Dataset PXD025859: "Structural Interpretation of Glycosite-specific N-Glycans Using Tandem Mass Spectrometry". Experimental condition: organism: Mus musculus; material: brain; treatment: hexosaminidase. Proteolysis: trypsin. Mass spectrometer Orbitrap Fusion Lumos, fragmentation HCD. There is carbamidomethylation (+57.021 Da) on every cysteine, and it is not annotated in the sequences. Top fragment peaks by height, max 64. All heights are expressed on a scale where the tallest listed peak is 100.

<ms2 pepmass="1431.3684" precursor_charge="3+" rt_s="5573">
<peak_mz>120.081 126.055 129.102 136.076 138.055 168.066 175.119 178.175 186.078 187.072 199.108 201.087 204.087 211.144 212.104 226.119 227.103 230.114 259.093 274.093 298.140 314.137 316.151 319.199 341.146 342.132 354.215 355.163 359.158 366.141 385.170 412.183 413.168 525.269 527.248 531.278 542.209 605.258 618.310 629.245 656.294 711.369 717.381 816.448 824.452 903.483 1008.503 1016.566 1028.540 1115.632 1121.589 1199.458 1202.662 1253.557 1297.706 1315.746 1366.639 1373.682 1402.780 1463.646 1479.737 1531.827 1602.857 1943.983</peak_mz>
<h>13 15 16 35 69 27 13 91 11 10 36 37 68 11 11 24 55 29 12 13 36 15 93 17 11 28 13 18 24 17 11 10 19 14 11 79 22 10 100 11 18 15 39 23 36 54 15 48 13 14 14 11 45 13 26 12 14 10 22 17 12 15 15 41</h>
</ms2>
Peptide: TQEPAEPQKDELLGFTDQSFSPEDAESLSVLSVVSPDTAK
Confidence in the match: 99%
Mods: none | Precursor mass error: +6.8 ppm | Matched intensity: 62% | Bond coverage: 21 of 39 | Protein's organism: Mus musculus | Stretches of unproven order: T1-Q2, P4-A5, P7-E11, G14-S21, P22-D24, P36-D37, T38-K40
Fragment ions:
- y3, 319.199
- y5, 531.278
- y6, 618.310
- y7, 717.381
- y8, 816.448
- y9, 903.483
- y10, 1016.566
- y11, 1115.632
- y12, 1202.662
- y13, 1315.746
- y14, 1402.780
- y15, 1531.827
- y16, 1602.857
- y19, 1943.983
- b2, 230.114
- b3, 359.158
- b5, 527.248
- b6, 656.294
- b11, 1253.557
- b12, 1366.639
- b13, 1479.737
- y1-H2O, 129.102
- b2-H2O, 212.104
- b3-H2O, 341.146
- b3-NH3, 342.132
- internal-DA, 187.072
- internal-EP-CO, 199.108
- internal-AE, 201.087
- internal-PQ, 226.119
- internal-EP, 227.103
- internal-EPA, 298.140
- internal-SPE, 314.137
- internal-PQK, 354.215
- internal-QEP, 355.163
- internal-PDTA, 385.170
- internal-PEDA, 413.168
- internal-PEDAE, 542.209
- internal-PEDAES, 629.245
- internal-PQKDEL, 711.369
- imm(F), 120.081